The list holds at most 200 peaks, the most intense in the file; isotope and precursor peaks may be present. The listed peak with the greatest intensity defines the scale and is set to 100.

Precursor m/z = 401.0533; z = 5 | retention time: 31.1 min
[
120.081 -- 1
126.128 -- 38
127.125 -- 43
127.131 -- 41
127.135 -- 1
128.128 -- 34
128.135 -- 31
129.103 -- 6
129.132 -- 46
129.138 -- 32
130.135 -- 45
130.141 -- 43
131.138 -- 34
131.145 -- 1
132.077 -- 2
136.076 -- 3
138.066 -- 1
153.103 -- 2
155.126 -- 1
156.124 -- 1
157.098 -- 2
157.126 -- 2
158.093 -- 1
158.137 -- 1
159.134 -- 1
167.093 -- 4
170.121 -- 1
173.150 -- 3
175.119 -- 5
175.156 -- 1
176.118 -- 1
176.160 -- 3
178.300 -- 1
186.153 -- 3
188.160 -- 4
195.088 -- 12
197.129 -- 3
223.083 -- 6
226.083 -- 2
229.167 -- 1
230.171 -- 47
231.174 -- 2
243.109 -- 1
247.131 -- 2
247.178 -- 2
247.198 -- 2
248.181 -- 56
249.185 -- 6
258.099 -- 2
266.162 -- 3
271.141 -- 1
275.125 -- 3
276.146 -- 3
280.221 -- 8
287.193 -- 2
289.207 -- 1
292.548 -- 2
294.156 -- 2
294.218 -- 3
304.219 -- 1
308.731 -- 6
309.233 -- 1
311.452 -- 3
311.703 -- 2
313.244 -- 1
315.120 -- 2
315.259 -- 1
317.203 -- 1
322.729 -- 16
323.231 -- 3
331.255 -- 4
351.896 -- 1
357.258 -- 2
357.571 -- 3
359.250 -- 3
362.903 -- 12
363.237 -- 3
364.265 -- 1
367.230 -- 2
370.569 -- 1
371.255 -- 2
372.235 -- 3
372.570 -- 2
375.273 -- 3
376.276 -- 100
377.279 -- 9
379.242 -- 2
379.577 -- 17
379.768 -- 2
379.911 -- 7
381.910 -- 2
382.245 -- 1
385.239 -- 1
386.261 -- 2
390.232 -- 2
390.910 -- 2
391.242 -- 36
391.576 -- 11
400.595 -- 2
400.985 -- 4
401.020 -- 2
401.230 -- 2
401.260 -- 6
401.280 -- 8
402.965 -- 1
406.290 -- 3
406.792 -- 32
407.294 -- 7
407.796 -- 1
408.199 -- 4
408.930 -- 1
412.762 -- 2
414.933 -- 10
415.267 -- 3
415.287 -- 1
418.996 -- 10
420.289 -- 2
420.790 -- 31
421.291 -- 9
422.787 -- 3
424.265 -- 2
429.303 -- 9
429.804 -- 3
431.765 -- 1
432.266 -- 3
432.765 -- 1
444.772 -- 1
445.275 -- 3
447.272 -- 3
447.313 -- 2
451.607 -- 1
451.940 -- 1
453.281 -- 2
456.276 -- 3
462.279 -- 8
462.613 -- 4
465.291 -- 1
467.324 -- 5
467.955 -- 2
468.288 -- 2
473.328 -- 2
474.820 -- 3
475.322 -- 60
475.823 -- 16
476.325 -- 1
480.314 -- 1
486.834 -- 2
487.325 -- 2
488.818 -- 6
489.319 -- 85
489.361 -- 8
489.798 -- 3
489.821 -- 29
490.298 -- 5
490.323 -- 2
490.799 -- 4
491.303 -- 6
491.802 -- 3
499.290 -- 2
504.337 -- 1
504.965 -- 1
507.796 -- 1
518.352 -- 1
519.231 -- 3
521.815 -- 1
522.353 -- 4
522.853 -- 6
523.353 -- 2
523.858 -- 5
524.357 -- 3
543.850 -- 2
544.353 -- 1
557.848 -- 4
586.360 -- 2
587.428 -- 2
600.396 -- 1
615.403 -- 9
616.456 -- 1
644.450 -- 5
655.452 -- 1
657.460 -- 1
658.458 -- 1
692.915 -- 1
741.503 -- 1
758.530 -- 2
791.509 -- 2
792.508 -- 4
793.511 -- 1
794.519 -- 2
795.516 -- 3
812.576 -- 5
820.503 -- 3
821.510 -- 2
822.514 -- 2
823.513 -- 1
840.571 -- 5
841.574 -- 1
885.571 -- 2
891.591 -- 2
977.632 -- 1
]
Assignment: [TMT6plex]-GK[TMT6plex]PVHHGVNQLK[TMT6plex]
P(correct): 0.99
Modifications: a TMT 6/10/11-plex tag on the N-terminus, a TMT 6/10/11-plex tag on K2 and a TMT 6/10/11-plex tag on K12 | Chemical formula: C82[13C]12H156N23[15N]3O21 | Cleavages seen: 11 of 11 | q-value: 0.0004 | From protein: Large ribosomal subunit protein eL15 (Rpl15, Q9CZM2) | Species: Mus musculus | Observed mass: 2000.230 Da | Peptide ends: one end was not made by the enzyme
Ions assigned: y1 at 376.276, y2 at 489.361, b1 at 287.193, b2 at 644.450, b2(2+) at 322.729, b3 at 741.503, b3(2+) at 371.255, b4 at 840.571, b4(2+) at 420.790, b5 at 977.632, b5(2+) at 489.319, b6(2+) at 557.848, b6(3+) at 372.235, b7(2+) at 586.360, b7(3+) at 391.242, b8(3+) at 424.265, b9(2+) at 692.915, b9(3+) at 462.279, b10(3+) at 504.965, y1-17 at 359.250, y3-17 at 600.396, b5-18(2+) at 480.314, a2 at 616.456, a4 at 812.576, internal-GVN at 271.141, internal-HGV at 294.156, internal-HGVN at 408.199, intact tag at 230.171, tag reporter at 126.128, tag reporter at 127.125, tag reporter at 127.131, tag reporter at 127.135, tag reporter at 128.128, tag reporter at 128.135, tag reporter at 129.132, tag reporter at 129.138, tag reporter at 130.135, tag reporter at 130.141, tag reporter at 131.138, tag reporter at 131.145, intact tag+i at 231.174, b2(2+)+i at 323.231, b6(3+)+i at 372.570, y1+i at 377.279, b7(3+)+i at 391.576, b4(2+)+i at 421.291, b9(3+)+i at 462.613, b5(2+)+i at 489.821, b5(2+)+2i at 490.323, b4+i at 841.574

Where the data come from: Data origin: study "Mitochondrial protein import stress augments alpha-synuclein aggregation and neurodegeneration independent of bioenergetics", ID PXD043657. This sample is of Mus musculus origin. The sample: material: spinal cord, Triton X-100 insoluble fraction; extract: 0.5% Triton X-100 insoluble fraction. The protease here was trypsin. The spectra were recorded on Orbitrap Fusion Lumos.